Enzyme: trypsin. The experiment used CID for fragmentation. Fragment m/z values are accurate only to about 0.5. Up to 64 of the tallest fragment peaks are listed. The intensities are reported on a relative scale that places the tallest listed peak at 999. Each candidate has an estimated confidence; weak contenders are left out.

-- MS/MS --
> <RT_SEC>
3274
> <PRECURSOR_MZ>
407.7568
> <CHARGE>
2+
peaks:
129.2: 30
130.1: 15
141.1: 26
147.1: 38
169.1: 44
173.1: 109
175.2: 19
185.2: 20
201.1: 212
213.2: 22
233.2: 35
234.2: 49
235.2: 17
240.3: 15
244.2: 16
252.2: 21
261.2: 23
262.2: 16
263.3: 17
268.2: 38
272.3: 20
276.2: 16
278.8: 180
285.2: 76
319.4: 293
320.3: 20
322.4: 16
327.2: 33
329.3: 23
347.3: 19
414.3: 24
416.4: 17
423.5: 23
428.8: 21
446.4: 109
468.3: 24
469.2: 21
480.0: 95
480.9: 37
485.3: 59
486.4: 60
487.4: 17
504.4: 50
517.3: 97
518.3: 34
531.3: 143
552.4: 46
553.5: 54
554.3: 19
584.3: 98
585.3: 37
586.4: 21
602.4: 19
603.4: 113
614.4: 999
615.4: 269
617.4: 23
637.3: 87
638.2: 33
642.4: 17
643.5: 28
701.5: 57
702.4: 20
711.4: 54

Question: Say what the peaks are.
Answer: y1 +K (147.1), y2 +S (234.2), y4 +VL (446.4), y5 +A (517.3), y6 +P (614.4), y7 +S (701.5), b2 +IS (201.1), b5 +PAV (468.3), y1-H2O (129.2), y3-H2O (329.3), a2 (173.1), y5 13C (518.3), y6 13C (615.4), y7 13C (702.4)

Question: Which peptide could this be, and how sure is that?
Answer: ISPAVLSK (99%)

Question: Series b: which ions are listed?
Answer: b2 and b5.

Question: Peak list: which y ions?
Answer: y1, y2, y4, y5, y6 and y7.

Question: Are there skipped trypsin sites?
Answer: Zero missed sites.

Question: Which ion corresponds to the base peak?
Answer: mz=614.4; ion=y6; description=the last 6 residues (PAVLSK), charge 1+